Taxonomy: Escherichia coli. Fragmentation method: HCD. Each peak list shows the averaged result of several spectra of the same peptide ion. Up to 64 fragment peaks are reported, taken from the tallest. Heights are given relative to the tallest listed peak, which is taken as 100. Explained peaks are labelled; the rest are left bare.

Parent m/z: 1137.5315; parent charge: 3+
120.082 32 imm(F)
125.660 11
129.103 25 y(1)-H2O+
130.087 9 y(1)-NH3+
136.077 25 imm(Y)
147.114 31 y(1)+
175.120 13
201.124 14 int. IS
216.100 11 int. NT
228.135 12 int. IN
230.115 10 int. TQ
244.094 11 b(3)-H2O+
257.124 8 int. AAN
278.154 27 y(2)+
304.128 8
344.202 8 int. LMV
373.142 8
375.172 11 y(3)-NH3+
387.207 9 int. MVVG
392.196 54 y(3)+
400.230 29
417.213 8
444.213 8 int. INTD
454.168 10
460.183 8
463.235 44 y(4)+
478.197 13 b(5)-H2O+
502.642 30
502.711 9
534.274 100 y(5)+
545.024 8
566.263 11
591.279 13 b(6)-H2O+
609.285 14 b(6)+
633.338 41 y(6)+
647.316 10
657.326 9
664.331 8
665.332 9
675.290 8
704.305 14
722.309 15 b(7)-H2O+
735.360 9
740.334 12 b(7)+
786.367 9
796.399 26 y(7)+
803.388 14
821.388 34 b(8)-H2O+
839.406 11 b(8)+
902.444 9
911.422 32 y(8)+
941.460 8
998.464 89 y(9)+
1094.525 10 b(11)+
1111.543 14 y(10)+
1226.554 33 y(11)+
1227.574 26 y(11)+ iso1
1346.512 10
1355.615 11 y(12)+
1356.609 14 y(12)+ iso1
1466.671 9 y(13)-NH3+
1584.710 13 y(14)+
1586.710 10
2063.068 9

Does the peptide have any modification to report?
No, there is none to report.

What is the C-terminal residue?
That is lysine (K).

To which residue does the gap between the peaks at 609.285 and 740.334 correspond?
Gap: 131.049 | Match: methionine (M) | Residue mass: 131.040

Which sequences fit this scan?
- SSSSFLMVVGVINTDGTMTQEDISDYVAANMK, 99%

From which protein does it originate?
Multidrug efflux pump subunit AcrB (acrB, P31224), residues 132 to 163.

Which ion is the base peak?
The m/z 534.274 peak is y(5)+, meaning the last 5 residues (AANMK), charge 1+.

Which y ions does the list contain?
y1, y2, y3, y4, y5, y6, y7, y8, y9, y10, y11, y12 and y14.

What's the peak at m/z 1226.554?
m/z 1226.554 represents y(11)+, namely the last 11 residues (DISDYVAANMK), charge 1+.